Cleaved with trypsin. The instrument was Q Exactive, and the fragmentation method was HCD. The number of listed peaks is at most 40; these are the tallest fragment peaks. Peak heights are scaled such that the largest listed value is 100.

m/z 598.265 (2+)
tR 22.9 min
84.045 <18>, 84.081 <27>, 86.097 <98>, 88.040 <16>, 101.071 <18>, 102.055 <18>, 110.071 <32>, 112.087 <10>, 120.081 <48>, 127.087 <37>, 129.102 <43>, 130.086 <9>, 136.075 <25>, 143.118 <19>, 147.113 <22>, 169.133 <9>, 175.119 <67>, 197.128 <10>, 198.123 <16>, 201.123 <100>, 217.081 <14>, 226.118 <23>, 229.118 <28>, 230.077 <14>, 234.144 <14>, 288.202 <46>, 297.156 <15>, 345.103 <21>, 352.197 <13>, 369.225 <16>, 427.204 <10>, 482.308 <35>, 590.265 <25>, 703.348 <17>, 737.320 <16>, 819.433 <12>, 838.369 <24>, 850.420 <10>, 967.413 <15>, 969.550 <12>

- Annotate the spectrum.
  175.12 [y1], 288.20 [y2], 737.32 [y6], 838.37 [y7], 967.41 [y8], 229.12 [b2], 88.04 [a1], 201.12 [a2], 84.05 [immonium E-H2O], 86.10 [immonium L/I], 102.06 [immonium E], 112.09 [immonium R-NH3]

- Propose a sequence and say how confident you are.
  DLETSC(+57.02)SDIR (0.99)

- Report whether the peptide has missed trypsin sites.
  None.

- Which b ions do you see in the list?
  b2.